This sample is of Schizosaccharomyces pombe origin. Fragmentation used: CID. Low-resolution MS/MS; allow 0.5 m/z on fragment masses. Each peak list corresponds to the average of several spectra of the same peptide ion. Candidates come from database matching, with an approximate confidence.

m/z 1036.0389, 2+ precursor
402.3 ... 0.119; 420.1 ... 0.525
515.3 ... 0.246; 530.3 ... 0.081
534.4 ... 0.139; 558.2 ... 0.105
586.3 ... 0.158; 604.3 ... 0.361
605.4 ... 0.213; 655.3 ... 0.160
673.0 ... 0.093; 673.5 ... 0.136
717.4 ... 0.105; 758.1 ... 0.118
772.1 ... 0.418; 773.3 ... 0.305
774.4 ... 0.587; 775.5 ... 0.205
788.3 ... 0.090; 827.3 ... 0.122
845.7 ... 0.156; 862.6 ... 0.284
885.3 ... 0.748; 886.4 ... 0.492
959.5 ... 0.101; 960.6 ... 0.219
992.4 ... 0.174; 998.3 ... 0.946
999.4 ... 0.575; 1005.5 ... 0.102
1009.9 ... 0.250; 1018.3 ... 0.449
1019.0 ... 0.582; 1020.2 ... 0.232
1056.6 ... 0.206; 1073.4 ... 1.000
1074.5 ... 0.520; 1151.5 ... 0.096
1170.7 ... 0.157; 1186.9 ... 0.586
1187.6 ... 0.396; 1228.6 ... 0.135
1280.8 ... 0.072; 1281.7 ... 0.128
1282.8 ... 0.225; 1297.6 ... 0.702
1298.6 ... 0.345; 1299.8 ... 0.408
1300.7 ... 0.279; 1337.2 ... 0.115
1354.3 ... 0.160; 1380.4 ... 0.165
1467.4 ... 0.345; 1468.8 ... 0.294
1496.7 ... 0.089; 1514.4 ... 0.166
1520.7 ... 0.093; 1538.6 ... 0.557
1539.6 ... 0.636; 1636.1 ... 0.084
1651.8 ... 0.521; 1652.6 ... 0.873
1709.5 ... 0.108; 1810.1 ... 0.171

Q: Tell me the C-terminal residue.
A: The residue is lysine (K).

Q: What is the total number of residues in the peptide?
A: 20 amino acid residues.

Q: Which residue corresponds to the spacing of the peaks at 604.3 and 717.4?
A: The gap is 113.1, which matches leucine or isoleucine (L/I), residue mass 113.1.

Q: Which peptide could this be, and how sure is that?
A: E(pyro)FADIDVLINNAGLALGTDK (firm)

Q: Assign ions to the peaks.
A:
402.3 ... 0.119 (?); 420.1 ... 0.525 (y4)
515.3 ... 0.246 (y5-H2O); 530.3 ... 0.081 (a5)
534.4 ... 0.139 (?); 558.2 ... 0.105 (b5)
586.3 ... 0.158 (y6-H2O); 604.3 ... 0.361 (y6)
605.4 ... 0.213 (?); 655.3 ... 0.160 (b6-H2O)
673.0 ... 0.093 (b6); 673.5 ... 0.136 (?)
717.4 ... 0.105 (y7); 758.1 ... 0.118 (?)
772.1 ... 0.418 (b7); 773.3 ... 0.305 (?)
774.4 ... 0.587 (y8); 775.5 ... 0.205 (y8 13C)
788.3 ... 0.090 (?); 827.3 ... 0.122 (y9-H2O)
845.7 ... 0.156 (?); 862.6 ... 0.284 (y17-H2O(2+))
885.3 ... 0.748 (b8); 886.4 ... 0.492 (b8 13C)
959.5 ... 0.101 (y10); 960.6 ... 0.219 (?)
992.4 ... 0.174 (?); 998.3 ... 0.946 (b9)
999.4 ... 0.575 (b9 13C); 1005.5 ... 0.102 (?)
1009.9 ... 0.250 (?); 1018.3 ... 0.449 (?)
1019.0 ... 0.582 (?); 1020.2 ... 0.232 (?)
1056.6 ... 0.206 (?); 1073.4 ... 1.000 (y11)
1074.5 ... 0.520 (y11 13C); 1151.5 ... 0.096 (?)
1170.7 ... 0.157 (?); 1186.9 ... 0.586 (?)
1187.6 ... 0.396 (?); 1228.6 ... 0.135 (?)
1280.8 ... 0.072 (b12-NH3); 1281.7 ... 0.128 (y13-H2O)
1282.8 ... 0.225 (?); 1297.6 ... 0.702 (b12)
1298.6 ... 0.345 (b12 13C); 1299.8 ... 0.408 (y13)
1300.7 ... 0.279 (y13 13C); 1337.2 ... 0.115 (?)
1354.3 ... 0.160 (?); 1380.4 ... 0.165 (?)
1467.4 ... 0.345 (b14); 1468.8 ... 0.294 (?)
1496.7 ... 0.089 (y15-NH3); 1514.4 ... 0.166 (?)
1520.7 ... 0.093 (b15-H2O); 1538.6 ... 0.557 (b15)
1539.6 ... 0.636 (b15 13C); 1636.1 ... 0.084 (?)
1651.8 ... 0.521 (b16); 1652.6 ... 0.873 (?)
1709.5 ... 0.108 (?); 1810.1 ... 0.171 (?)

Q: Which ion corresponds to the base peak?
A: mz=1073.4; ion=y11; description=the last 11 residues (NNAGLALGTDK), charge 1+

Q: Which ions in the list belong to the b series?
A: b5, b6, b7, b8, b9, b12, b14, b15 and b16.